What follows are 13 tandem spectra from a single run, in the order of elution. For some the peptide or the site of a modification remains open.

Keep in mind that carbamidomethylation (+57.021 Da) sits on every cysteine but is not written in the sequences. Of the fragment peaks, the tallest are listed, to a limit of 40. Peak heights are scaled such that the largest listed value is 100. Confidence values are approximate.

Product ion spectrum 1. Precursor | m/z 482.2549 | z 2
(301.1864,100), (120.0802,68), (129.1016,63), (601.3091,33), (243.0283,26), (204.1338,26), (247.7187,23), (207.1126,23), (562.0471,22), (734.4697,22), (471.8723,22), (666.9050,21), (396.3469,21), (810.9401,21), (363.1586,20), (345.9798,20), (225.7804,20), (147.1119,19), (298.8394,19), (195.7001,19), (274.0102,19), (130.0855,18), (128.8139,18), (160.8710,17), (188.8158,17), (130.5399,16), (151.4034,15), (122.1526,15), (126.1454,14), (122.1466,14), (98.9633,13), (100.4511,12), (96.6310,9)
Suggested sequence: FSKYHPGK (prob. 75%)
Explained peaks:
m/z 120.0802: immonium F
m/z 129.1016: y1-H2O
m/z 130.0855: y1-NH3
m/z 147.1119: y1
m/z 204.1338: y2
m/z 207.1126: a2
m/z 301.1864: y3
m/z 601.3091: y5

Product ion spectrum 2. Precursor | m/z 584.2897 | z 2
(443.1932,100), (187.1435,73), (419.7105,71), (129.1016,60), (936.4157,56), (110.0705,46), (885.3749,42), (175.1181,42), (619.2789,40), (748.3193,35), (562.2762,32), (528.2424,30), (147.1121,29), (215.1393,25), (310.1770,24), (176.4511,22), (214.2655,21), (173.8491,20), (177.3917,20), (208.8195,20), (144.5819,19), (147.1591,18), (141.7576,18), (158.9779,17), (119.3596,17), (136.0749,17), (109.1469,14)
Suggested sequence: not identified

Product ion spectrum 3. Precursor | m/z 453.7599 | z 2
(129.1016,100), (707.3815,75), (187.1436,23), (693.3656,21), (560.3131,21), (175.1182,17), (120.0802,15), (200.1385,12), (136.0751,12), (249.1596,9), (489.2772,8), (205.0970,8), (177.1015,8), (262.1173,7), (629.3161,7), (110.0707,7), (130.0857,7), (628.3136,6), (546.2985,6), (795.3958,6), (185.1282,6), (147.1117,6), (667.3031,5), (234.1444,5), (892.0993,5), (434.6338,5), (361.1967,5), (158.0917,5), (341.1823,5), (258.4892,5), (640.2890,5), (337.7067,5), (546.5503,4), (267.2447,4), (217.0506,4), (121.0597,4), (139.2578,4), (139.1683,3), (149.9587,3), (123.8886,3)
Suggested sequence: none found

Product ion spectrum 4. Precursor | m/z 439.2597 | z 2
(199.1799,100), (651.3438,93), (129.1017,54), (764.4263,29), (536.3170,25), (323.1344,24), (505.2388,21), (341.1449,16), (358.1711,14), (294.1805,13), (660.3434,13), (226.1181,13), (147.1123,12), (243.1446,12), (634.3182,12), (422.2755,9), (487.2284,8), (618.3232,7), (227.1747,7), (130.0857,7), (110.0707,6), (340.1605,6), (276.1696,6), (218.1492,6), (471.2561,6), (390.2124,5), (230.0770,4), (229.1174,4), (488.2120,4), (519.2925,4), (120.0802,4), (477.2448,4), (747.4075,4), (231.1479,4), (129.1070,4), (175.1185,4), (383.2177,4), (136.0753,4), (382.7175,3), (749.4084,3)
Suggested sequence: LIDNKFK (prob. 99%)
PTMs: none | Theoretical neutral mass: 876.5069 Da | Error: -2.3 ppm | Cleavages seen: 6 of 6 | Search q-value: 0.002
Explained peaks:
m/z 120.0802: immonium F
m/z 129.1017: y1-H2O
m/z 130.0857: y1-NH3
m/z 147.1123: y1
m/z 199.1799: a2
m/z 227.1747: b2
m/z 229.1174: internal ID
m/z 230.0770: internal DN
m/z 243.1446: internal NK
m/z 276.1696: y2-H2O
m/z 294.1805: y2
m/z 358.1711: internal DNK
m/z 382.7175: y6^2
m/z 390.2124: internal NKF
m/z 422.2755: y3
m/z 471.2561: internal IDNK
m/z 505.2388: internal DNKF
m/z 519.2925: y4-NH3
m/z 536.3170: y4
m/z 634.3182: y5-NH3
m/z 651.3438: y5
m/z 747.4075: y6-NH3
m/z 764.4263: y6

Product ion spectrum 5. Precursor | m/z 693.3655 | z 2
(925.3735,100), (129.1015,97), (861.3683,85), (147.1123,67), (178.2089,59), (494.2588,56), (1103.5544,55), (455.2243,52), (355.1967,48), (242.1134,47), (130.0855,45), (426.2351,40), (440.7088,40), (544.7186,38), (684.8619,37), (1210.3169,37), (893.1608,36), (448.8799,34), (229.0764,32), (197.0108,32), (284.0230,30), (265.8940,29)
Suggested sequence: no reliable match

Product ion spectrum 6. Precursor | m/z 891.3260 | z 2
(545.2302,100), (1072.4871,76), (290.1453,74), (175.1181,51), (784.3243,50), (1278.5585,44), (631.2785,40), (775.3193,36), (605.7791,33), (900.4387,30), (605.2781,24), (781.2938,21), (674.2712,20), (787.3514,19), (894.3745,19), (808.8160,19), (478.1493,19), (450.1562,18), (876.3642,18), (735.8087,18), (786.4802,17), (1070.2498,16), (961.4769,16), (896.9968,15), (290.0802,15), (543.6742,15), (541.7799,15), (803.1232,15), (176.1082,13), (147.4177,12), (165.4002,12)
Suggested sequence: unidentified

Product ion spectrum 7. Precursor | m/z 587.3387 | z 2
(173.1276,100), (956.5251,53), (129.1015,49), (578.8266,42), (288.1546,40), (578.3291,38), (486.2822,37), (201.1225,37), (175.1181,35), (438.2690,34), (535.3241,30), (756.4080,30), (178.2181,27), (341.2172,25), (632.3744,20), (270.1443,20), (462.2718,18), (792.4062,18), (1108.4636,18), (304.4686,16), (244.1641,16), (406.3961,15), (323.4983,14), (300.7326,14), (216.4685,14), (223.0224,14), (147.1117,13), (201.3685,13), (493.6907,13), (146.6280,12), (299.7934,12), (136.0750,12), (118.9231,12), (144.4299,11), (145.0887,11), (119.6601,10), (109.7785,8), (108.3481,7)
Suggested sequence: unidentified

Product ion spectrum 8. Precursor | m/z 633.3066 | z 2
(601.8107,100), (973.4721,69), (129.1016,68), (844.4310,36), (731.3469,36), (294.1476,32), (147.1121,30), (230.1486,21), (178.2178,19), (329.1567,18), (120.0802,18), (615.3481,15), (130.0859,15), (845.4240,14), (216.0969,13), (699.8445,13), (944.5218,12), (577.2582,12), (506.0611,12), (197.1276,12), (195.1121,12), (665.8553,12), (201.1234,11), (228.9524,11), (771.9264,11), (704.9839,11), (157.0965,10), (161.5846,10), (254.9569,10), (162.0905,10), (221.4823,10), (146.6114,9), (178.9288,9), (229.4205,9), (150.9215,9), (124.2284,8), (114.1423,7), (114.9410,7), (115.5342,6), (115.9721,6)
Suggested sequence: unidentified

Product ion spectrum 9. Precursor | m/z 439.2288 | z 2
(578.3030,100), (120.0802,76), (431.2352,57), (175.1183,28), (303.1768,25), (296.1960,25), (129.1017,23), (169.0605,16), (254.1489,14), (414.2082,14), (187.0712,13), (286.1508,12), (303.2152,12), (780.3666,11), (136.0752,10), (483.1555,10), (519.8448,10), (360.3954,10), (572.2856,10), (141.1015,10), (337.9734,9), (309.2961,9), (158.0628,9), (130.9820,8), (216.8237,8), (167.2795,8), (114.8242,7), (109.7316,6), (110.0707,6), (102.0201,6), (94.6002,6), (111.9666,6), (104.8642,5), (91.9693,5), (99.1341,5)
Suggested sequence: no confident match

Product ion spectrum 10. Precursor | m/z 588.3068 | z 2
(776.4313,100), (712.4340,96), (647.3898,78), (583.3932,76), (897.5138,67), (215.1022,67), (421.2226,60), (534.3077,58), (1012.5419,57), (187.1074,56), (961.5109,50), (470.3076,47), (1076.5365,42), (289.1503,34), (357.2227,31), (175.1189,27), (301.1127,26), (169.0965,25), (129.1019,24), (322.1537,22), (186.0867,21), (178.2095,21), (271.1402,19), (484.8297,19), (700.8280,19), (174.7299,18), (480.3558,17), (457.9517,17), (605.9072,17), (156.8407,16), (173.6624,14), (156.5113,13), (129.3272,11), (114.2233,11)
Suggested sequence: no reliable match

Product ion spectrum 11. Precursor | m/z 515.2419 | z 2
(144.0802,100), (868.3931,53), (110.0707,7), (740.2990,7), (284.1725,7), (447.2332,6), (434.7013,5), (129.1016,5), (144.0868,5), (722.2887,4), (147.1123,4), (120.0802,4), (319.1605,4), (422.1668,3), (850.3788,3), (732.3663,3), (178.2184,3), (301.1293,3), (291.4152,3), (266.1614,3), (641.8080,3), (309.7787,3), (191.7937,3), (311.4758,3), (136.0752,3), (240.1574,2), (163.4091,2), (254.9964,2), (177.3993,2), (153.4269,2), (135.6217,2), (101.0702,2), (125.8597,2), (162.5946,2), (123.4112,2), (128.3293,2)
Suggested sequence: no confident match

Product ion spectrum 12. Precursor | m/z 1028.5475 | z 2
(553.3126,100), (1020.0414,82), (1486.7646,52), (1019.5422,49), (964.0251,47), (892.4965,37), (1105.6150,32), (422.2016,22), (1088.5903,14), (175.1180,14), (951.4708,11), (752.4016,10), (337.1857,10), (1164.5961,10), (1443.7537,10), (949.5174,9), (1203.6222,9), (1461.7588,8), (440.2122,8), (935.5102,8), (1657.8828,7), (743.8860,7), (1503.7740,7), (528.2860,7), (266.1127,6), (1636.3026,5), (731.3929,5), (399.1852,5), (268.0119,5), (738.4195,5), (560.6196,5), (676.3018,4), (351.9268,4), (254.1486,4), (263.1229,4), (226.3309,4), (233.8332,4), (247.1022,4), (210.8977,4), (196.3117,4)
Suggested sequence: no confident match

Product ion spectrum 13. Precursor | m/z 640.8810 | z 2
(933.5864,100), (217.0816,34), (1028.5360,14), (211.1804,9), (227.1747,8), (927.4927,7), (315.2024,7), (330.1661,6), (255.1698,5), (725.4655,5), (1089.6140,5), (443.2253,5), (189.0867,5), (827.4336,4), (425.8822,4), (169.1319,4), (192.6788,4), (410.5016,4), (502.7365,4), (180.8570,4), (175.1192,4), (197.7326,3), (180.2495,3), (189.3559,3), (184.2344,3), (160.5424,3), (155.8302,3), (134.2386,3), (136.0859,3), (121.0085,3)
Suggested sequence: none found

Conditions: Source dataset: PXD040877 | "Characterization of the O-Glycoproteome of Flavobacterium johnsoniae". Organism: Flavobacterium johnsoniae UW101. Enzyme used for proteolysis: trypsin. Which instrument? Orbitrap Fusion Lumos.